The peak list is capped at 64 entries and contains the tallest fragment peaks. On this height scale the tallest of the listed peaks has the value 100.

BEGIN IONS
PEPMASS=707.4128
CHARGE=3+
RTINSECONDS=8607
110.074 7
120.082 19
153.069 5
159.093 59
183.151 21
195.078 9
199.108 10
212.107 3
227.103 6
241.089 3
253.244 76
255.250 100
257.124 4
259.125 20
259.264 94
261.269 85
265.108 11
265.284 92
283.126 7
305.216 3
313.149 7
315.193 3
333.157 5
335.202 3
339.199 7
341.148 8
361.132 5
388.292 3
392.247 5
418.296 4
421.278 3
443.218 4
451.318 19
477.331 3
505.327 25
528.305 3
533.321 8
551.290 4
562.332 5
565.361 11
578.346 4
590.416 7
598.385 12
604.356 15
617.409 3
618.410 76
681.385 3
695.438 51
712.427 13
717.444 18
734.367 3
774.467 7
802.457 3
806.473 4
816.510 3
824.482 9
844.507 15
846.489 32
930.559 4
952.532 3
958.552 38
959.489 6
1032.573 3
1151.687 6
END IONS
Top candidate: [+304.2071]-SLLPENPLQEPFK[+304.2071], probability 99%
Formula: C86[13C]14H160N18[15N]4O27; Theoretical neutral mass: 2119.2174 Da; Matched intensity: 28%; Cleavages seen: 11 of 12
Matched peaks: 120.082 -> F immonium, 339.199 -> int. PLQ, 392.247 -> b1, 451.318 -> y1, 477.331 -> a2, 505.327 -> b2, 533.321 -> y6²⁺, 590.416 -> a3, 598.385 -> y2, 618.410 -> b3, 695.438 -> y3, 806.473 -> y4-H2O, 816.510 -> a5, 824.482 -> y4, 844.507 -> b5, 930.559 -> a6, 952.532 -> y5, 958.552 -> b6

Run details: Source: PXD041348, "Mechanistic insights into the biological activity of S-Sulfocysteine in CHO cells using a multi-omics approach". Source species: Cricetulus griseus. Protease: trypsin. The experiment used timsTOF Pro as its mass spectrometer.